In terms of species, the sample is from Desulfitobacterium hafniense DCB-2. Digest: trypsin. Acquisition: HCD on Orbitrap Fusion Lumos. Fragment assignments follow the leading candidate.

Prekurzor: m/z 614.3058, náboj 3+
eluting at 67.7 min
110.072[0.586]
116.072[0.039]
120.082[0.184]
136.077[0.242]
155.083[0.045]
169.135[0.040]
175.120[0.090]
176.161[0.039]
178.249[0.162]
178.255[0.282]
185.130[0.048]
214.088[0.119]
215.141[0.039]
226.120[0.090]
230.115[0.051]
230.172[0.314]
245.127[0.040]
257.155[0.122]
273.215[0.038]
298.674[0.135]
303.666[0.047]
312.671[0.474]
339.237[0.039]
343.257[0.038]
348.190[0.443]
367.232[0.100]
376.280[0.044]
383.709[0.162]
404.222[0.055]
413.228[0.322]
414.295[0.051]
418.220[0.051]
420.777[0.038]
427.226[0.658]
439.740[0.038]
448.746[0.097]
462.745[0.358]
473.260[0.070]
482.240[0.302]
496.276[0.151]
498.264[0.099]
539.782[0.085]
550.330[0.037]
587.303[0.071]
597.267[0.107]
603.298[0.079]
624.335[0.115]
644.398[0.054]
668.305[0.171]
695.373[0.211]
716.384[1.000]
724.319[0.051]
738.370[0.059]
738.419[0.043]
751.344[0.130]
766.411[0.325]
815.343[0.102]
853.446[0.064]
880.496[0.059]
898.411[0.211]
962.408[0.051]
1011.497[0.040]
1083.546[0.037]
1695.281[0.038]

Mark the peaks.
175.120	y1
482.240	y4
597.267	y5
668.305	y6
815.343	y7
962.408	y8
367.232	b1
496.276	b2
624.335	b3
312.671	b3^2
695.373	b4
348.190	b4^2
766.411	b5
383.709	b5^2
587.303	b8^2
245.127	y2-NH3
751.344	y7-CH4SO
898.411	y8-CH4SO
1011.497	y9-CH4SO
303.666	b3-H2O^2
339.237	a1
738.419	a5
185.130	int(AI)
110.072	Imm-H
120.082	Imm-F
136.077	Imm-Y
230.172	cleaved tag

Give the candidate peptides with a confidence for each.
[TMT6plex]-HEQAAIFM[Oxidation]ADGYSR
Probability: 99%

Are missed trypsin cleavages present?
No, none.

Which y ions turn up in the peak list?
y1, y4, y5, y6, y7 and y8.